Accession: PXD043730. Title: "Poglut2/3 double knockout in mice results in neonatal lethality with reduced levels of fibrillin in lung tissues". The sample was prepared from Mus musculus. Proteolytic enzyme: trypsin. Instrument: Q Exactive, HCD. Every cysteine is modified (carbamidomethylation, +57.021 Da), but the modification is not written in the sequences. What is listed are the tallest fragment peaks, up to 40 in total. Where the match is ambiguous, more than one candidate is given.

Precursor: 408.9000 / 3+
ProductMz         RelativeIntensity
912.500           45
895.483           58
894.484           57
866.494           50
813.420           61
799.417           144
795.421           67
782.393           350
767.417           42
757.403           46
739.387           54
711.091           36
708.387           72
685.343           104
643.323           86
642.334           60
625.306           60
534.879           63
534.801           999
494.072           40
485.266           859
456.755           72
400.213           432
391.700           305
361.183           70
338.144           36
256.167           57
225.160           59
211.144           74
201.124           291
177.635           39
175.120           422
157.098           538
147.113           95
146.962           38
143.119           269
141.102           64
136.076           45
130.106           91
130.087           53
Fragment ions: y1 at 175.120, y3 at 361.183, y7 at 799.417, y7²⁺ at 400.213, y8 at 912.500, y8²⁺ at 456.755, y9²⁺ at 485.266, y10²⁺ at 534.801, b2 at 157.098, b3 at 256.167, y6-NH3 at 685.343, y7-NH3 at 782.393, y7-NH3²⁺ at 391.700, y8-NH3 at 895.483, int LP at 211.144, int PGQRGE at 625.306
Possible sequences:
* GVVGLPGQRGER (high)
PTMs: none; Matched intensity: 72%; Source protein: Collagen alpha-1(I) chain (Col1a1, P11087); Protein positions: 948-959; Organism: Mus musculus; Measured neutral mass: 1223.678 Da; Stretches of unproven order: G1-V2, P6-R9, G10-E11